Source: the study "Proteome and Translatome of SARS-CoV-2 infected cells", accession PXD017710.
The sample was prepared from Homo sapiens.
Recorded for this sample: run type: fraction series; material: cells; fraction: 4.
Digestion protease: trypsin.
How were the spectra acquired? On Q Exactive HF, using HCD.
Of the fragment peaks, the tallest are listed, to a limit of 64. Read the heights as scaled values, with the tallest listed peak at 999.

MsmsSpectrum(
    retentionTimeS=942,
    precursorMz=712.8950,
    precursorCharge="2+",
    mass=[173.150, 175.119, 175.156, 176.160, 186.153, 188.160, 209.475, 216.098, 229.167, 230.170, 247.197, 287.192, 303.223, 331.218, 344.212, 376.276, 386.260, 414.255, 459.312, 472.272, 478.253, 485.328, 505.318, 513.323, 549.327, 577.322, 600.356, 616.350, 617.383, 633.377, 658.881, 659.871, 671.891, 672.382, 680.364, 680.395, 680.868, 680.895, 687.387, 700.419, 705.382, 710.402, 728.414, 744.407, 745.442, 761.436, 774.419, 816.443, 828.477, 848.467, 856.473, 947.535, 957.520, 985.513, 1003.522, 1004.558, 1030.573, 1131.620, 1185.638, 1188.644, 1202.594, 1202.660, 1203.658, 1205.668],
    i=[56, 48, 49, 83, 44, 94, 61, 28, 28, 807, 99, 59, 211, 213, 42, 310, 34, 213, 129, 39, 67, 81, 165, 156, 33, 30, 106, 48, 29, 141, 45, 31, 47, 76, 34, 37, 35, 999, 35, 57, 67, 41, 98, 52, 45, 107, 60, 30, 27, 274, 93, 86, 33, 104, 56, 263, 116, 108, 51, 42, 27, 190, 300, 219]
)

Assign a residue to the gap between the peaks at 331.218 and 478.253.
They sit 147.035 apart, and that matches methionine (M) with oxidation (residue mass 147.035).

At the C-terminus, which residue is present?
Residue: lysine (K).

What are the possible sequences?
- (+229.16)-TM(+15.99)VSQQEK(+229.16) (99%)

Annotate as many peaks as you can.
376.276 [y1+], 505.318 [y2+], 633.377 [y3+], 761.436 [y4+], 848.467 [y5+], 947.535 [y6+], 331.218 [b1+], 478.253 [b2+], 577.322 [b3+], 616.350 [y3-NH3+], 744.407 [y4-NH3+], 1030.573 [y7-CH4SO+], 414.255 [b2-CH4SO+], 513.323 [b3-CH4SO+], 600.356 [b4-CH4SO+], 728.414 [b5-CH4SO+], 856.473 [b6-CH4SO+], 985.513 [b7-CH4SO+], 303.223 [a1+], 549.327 [a3+], 680.895 [precursor-CH4SO++], 230.170 [intact tag]

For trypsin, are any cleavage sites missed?
No site was missed.

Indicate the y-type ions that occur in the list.
y1, y2, y3, y4, y5 and y6.